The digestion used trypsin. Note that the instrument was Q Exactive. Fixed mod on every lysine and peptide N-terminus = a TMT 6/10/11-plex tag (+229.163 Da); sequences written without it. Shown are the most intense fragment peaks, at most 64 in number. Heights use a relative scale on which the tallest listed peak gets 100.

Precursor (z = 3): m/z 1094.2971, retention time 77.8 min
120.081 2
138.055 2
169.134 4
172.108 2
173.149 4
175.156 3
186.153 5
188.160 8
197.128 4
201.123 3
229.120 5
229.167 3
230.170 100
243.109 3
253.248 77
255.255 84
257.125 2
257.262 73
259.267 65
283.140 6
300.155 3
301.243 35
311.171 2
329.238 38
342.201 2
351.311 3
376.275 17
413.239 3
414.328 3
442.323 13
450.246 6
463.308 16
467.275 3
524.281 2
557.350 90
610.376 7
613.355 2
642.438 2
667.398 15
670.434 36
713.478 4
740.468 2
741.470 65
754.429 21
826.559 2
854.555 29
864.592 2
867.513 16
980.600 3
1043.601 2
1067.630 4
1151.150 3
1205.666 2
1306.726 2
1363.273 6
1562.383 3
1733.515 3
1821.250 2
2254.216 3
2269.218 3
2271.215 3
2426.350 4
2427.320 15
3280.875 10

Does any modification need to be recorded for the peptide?
Negative.

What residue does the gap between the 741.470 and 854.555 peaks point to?
A gap of 113.085 fits leucine or isoleucine (L/I), residue mass 113.084.

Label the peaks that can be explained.
376.275 is y1; 463.308 is y2; 610.376 is y3; 667.398 is y4; 754.429 is y5; 867.513 is y6; 980.600 is y7; 1067.630 is y8; 2427.320 is y20; 329.238 is b1; 442.323 is b2; 557.350 is b3; 670.434 is b4; 741.470 is b5; 854.555 is b6; 1043.601 is b17++; 1151.150 is b19++; 1306.726 is y10-NH3; 1205.666 is y20-NH3++; 301.243 is a1; 414.328 is a2; 642.438 is a4; 713.478 is a5; 826.559 is a6; 3280.875 is precursor; 169.134 is internal PV-CO; 197.128 is internal PV; 201.123 is internal SI; 229.120 is internal LD; 243.109 is internal QN; 257.125 is internal QQ; 283.140 is internal PGQ; 300.155 is internal DLA; 311.171 is internal PVN; 342.201 is internal LDL; 413.239 is internal LDLA; 467.275 is internal PVNR; 524.281 is internal PGQIQ; 120.081 is imm(F); 230.170 is whole tag

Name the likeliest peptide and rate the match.
VLDLAIPVNRPGQIQNQQSILSGFSK (0.99)

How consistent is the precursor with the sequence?
The m/z calculates to 1094.2976, so the error is -0.4 ppm.

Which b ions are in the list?
b1, b2, b3, b4, b5, b6, b17 and b19.